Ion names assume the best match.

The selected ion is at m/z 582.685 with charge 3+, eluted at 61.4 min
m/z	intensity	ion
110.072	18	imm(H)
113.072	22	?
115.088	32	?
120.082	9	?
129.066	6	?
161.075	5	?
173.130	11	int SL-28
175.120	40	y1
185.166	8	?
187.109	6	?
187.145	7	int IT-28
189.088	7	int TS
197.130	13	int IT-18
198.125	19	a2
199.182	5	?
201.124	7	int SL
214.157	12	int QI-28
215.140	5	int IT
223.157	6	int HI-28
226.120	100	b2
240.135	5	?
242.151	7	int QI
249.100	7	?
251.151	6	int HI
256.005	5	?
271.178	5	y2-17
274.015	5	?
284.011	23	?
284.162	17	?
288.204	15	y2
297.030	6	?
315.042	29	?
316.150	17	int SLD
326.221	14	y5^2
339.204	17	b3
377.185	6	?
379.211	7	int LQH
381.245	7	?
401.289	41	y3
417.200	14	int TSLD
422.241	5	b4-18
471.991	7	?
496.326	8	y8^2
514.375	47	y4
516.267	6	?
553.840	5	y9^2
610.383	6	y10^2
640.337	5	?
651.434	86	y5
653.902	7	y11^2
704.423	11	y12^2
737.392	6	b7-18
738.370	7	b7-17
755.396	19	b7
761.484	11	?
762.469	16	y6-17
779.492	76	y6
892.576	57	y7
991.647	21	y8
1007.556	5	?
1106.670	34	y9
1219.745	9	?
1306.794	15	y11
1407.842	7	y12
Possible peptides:
* PQITSLDVLQHILIR	0.99
Share of listed intensity explained: 77%
Protein match: TBC1 domain family member 25 (TBC1D25, Q3MII6)

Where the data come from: Sampled organism(s): Homo sapiens. Fragmentation | HCD.